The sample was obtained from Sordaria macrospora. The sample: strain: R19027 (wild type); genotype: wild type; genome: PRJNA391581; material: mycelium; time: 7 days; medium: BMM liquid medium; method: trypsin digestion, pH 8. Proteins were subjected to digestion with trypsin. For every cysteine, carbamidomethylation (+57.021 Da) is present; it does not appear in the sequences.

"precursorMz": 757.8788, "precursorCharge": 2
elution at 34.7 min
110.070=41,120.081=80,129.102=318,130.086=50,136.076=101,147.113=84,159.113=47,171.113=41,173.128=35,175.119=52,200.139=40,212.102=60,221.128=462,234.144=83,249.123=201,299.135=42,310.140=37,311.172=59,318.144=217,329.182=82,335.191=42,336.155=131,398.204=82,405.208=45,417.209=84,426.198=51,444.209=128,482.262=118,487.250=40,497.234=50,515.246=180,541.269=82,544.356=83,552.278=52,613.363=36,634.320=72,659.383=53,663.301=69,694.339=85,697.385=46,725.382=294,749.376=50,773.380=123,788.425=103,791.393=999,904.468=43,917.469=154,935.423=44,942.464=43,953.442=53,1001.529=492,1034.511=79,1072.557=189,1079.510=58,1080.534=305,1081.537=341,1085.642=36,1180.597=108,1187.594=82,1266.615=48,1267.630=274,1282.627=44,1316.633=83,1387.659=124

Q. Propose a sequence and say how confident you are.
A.
* TFSVYEEDLQRK - almost certain

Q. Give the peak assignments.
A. 120.081 imm(F), 129.102 y1-H2O, 130.086 y1-NH3, 136.076 imm(Y), 147.113 y1, 221.128 a2, 249.123 b2, 318.144 b3-H2O, 336.155 b3, 417.209 b4-H2O, 544.356 y4, 659.383 y5, 788.425 y6, 917.469 y7, 1080.534 y8, 1081.537 y8 isotope
Probable co-eluting peptide: KAEDAPLPPDFTSK (2+), giving 200.139 b2, 234.144 y2, 329.182 b3, 335.191 y3, 444.209 b4, 482.262 y4, 515.246 b5, 694.339 y6, 725.382 b7, 791.393 y7, 1001.529 y9, 1034.511 b10, 1187.594 y11, 1282.627 b12, 1316.633 y12